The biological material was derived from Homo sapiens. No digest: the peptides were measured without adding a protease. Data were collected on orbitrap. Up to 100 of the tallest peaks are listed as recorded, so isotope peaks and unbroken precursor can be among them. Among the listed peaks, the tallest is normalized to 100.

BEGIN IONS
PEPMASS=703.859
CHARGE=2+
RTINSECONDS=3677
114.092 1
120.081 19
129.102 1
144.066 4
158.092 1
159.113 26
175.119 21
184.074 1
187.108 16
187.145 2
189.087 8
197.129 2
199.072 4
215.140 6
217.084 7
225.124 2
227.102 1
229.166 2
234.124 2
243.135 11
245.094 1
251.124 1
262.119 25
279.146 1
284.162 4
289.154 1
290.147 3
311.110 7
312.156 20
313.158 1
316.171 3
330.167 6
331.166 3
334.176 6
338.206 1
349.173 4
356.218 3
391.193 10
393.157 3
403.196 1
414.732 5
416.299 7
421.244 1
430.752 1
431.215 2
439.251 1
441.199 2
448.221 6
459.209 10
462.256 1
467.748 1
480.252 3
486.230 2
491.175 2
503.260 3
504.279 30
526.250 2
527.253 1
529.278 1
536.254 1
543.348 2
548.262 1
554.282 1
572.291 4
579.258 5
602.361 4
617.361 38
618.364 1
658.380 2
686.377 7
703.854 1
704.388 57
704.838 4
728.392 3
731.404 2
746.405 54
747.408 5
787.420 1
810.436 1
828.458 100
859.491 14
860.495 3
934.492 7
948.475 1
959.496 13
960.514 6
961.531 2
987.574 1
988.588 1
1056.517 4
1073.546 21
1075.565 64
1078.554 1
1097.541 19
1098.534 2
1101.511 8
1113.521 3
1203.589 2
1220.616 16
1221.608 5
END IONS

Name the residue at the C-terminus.
R (arginine).

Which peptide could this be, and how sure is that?
SVFNMPEADLKR
Confidence: 99%

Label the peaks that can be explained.
828.46: y7
159.11: a2
175.12: y1
1073.55: y9
120.08: imm F
1220.62: y10
187.11: b2
959.50: y8
416.30: y3
334.18: b3
448.22: b4
414.73: y7^2
579.26: b5
602.36: y5
1056.52: y9-17
480.25: y8^2
393.16: internal FNM
731.40: y6
1203.59: y10-17
526.25: internal PEADL
158.09: y1-17
703.85: prec^2
527.25: internal PEADL+i